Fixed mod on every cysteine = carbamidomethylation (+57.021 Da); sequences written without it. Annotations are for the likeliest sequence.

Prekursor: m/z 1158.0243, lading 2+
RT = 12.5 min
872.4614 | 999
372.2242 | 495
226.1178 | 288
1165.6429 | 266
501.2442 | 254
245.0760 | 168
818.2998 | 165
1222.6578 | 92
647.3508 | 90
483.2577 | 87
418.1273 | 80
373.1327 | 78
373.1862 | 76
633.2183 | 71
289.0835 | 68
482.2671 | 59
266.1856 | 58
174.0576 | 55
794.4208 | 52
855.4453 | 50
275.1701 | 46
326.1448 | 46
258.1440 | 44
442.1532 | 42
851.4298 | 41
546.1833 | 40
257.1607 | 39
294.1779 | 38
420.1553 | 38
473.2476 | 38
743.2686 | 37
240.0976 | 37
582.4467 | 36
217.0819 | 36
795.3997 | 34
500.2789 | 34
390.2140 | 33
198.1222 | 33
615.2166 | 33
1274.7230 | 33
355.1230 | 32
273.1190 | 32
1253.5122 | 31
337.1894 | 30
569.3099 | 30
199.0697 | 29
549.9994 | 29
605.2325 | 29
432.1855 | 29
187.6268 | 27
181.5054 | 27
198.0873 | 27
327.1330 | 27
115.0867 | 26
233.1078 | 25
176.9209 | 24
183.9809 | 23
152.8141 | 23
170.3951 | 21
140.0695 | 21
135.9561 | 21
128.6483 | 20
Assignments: 174.0576 b1, 198.1222 int(PQ-CO), 217.0819 int(DE-CO), 226.1178 int(PQ), 245.0760 int(DE), 257.1607 y2-H2O, 258.1440 y2-NH3, 273.1190 int(SQG), 275.1701 y2, 289.0835 b2, 355.1230 int(DEQ-H2O), 372.2242 y3, 373.1327 int(DEQ), 373.1862 int(PQF), 418.1273 b3, 420.1553 int(SQGM[Oxidation]), 483.2577 y4-NH3, 500.2789 y4, 501.2442 int(PQFQ), 546.1833 b4, 569.3099 int(PVPQF), 615.2166 b5-H2O, 633.2183 b5, 647.3508 y5, 743.2686 b6-H2O, 818.2998 b7, 855.4453 y7-NH3, 872.4614 y7, 1165.6429 y10, 1222.6578 y11
Possible peptides:
#1 [Acetyl]-MDEQSQGM[Oxidation]QGPPVPQFQPQK: almost certain
Modified residues: acetylation on the N-terminus and oxidation on M8
Chemical formula: C98H151N27O34S2
Monoisotopic mass: 2314.0358 Da
Error: -0.8 ppm
Cleavages seen: 13 of 19
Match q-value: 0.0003
Measured neutral mass: 2314.034 Da
Residues the ladder does not order: Q6-G7, M8-Q9, P11-V13, P14-Q15, Q19-K20

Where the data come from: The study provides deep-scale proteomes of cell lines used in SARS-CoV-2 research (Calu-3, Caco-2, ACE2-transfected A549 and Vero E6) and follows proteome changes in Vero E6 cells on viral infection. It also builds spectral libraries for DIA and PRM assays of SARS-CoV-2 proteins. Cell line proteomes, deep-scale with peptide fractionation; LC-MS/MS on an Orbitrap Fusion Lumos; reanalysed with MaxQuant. Digestion: trypsin. Instrument of acquisition: Orbitrap Fusion Lumos.